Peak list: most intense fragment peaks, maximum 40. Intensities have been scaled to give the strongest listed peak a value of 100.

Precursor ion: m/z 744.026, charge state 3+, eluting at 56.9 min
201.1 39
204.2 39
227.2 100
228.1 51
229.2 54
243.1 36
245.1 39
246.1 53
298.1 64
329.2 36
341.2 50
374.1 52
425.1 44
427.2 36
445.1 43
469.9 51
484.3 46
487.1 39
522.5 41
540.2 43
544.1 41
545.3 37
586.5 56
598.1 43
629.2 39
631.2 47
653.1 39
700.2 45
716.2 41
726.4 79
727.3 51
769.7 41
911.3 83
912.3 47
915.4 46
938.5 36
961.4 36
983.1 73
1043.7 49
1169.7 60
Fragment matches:
y3	425.1
y4	540.2
b6	629.2
y5	653.1
b7	700.2
y7	911.3
y7 isotope	912.3
b9	961.4
Likeliest peptide: VIDGPFANFTGSIEEIDYDK [90%]
Modifications: none | Formula: C101H148N22O35 | Calculated monoisotopic mass: 2229.0477 Da | Bond coverage: 7 of 19 | Protein: Transcription termination/antitermination protein NusG (nusG, Q06795) | Position in protein: 132-151 | Neutral mass: 2229.056 Da

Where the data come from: The sample is from Bacillus subtilis subsp. subtilis NCIB 3610 = ATCC 6051 = DSM 10. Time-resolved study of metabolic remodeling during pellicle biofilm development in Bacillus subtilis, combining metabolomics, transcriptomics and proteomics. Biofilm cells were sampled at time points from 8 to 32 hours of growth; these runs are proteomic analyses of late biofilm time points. The sample was digested using trypsin. Precursor fragmentation: HCD. Fragment tolerance: 0.5 m/z.